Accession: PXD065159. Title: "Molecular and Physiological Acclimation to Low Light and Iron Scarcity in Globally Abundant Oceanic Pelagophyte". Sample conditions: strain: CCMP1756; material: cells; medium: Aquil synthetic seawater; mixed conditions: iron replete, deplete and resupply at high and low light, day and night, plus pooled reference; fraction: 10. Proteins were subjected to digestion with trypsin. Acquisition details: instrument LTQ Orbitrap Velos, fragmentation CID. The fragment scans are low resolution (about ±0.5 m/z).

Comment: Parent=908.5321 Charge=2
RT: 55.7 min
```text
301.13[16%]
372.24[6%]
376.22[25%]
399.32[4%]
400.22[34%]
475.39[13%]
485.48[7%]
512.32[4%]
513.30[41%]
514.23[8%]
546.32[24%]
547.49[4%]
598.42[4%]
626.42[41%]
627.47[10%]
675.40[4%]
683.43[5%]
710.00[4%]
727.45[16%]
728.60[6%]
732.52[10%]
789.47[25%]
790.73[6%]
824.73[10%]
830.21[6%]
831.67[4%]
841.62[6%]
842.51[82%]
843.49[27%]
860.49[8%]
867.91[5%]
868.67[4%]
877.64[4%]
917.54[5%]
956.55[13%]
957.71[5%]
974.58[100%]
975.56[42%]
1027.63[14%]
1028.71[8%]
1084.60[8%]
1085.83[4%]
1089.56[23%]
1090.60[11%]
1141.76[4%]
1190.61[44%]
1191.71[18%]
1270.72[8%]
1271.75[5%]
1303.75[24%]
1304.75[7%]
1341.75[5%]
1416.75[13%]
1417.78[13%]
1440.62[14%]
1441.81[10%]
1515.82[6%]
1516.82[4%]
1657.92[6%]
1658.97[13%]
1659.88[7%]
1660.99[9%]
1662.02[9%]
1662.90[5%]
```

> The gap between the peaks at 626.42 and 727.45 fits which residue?
Between the peaks lies a gap of 101.03, matching threonine (T), for which the residue mass is 101.05.

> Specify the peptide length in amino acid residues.
The peptide has 15 residues.

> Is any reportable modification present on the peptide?
Yes, it has a TMT 6/10/11-plex tag on the N-terminus and a TMT 6/10/11-plex tag on K15.

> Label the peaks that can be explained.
[(301.13, "b1+"), (372.24, "a2+"), (376.22, "y1+"), (400.22, "b2+"), (475.39, "y2+"), (485.48, "a3+"), (513.30, "b3+"), (514.23, "b3+ isotope"), (546.32, "y3+"), (547.49, "y3+ isotope"), (598.42, "a4+"), (626.42, "b4+"), (627.47, "b4+ isotope"), (675.40, "y4+"), (727.45, "b5+"), (728.60, "b5+ isotope"), (732.52, "y5+"), (789.47, "y6+"), (842.51, "b6+"), (860.49, "y7+"), (917.54, "y8+"), (956.55, "b8+"), (957.71, "b8+ isotope"), (974.58, "y9+"), (975.56, "y9+ isotope"), (1027.63, "b9+"), (1028.71, "b9+ isotope"), (1084.60, "b10+"), (1089.56, "y10+"), (1090.60, "y10+ isotope"), (1141.76, "b11+"), (1190.61, "y11+"), (1191.71, "y11+ isotope"), (1270.72, "b12+"), (1271.75, "b12+ isotope"), (1303.75, "y12+"), (1304.75, "y12+ isotope"), (1341.75, "b13+"), (1416.75, "y13+"), (1417.78, "y13+ isotope"), (1440.62, "b14+"), (1441.81, "b14+ isotope"), (1515.82, "y14+"), (1516.82, "y14+ isotope")]

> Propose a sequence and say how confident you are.
[TMT6plex]-AVLLTDGGAGGEAVK[TMT6plex]
ID confidence: high, 99%

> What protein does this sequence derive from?
Uncharacterized protein (PECAL_3P11510, A0A8J2WJK8), residues 53 to 67.

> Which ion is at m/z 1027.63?
Ion b9+ is the peak at m/z 1027.63: the first 9 residues (AVLLTDGGA), charge 1+.

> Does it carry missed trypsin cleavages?
Missed sites: 0.